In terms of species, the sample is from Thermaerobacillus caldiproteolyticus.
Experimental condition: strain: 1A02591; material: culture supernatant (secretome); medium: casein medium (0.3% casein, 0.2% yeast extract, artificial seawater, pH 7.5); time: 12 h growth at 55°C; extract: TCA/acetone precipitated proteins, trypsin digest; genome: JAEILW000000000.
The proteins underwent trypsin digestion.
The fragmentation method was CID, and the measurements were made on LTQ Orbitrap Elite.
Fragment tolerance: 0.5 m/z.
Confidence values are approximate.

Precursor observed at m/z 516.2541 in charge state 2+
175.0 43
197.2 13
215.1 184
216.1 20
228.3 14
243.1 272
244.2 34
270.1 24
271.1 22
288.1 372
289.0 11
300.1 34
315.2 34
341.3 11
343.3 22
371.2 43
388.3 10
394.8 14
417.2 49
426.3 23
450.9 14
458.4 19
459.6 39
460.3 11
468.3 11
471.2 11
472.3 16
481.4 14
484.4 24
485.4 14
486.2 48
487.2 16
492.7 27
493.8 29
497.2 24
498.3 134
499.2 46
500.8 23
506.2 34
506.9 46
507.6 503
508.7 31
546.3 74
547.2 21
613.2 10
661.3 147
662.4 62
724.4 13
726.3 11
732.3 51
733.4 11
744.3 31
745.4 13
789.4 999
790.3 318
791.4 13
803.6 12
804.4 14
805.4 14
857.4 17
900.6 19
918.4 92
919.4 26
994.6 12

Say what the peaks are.
175.0: y1+ +R
288.1: y2+ +I
417.2: y3+ +E
546.3: y4+ +E
661.3: y5+ +D
732.3: y6+ +A
789.4: y7+ +G
918.4: y8+ +E
459.6: y8++
243.1: b2+ +IE
300.1: b3+ +G
371.2: b4+ +A
486.2: b5+ +D
744.3: b7+ +EE
270.1: y2-H2O+
215.1: a2+
507.6: precursor-H2O++
487.2: b5+ M+1
547.2: y4+ M+1
662.4: y5+ M+1
733.4: y6+ M+1
745.4: b7+ M+1
790.3: y7+ M+1
919.4: y8+ M+1

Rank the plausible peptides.
IEGADEEIR [confident]

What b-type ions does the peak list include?
b2, b3, b4, b5 and b7.

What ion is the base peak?
m/z 789.4: y7+, the last 7 residues (GADEEIR), charge 1+.